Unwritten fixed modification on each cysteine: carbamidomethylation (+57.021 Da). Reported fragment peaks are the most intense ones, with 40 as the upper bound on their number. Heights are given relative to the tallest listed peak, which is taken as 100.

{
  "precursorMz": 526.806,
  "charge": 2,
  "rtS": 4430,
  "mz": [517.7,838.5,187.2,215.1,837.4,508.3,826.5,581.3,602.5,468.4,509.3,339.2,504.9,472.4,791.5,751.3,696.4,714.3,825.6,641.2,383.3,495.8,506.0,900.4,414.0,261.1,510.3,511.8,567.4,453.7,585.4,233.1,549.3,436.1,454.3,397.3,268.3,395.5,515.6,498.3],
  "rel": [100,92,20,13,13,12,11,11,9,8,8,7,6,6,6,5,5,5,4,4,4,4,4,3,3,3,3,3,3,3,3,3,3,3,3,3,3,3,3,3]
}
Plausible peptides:
1. TLSGLLEWK[+6.0201] 0.99
Modifications: a heavy SILAC label on K9 | Calculated mass: 1051.6009 Da | Intensity explained: 70% | Source protein: Heterogeneous nuclear ribonucleoprotein L-like (Hnrnpll, Q921F4) | Protein's organism: Mus musculus | Precursor neutral mass: 1051.597 Da | Residues the ladder does not order: T1-L2, G4-L5
Interpreted peaks: 339.2 y(2) | 468.4 y(3) | 581.3 y(4) | 751.3 y(6) | 838.5 y(7) | 215.1 b(2) | 472.4 b(5) | 585.4 b(6) | 714.3 b(7) | 900.4 b(8) | 454.3 b(5)-H2O | 567.4 b(6)-H2O | 696.4 b(7)-H2O | 187.2 a(2) | 517.7 parent-H2O++

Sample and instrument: Source species: Mus musculus. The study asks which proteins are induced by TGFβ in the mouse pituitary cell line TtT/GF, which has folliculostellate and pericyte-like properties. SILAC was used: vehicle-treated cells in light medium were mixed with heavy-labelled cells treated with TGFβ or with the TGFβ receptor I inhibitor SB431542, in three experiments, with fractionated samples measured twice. Conditions of this sample: strain: TtT/GF; material: cultured cells; silac mix: vehicle (light) and TGFβ (heavy); fraction: fraction 9. Digested with trypsin. Instrument of acquisition: LTQ Orbitrap. Fragment m/z values are accurate only to about 0.5.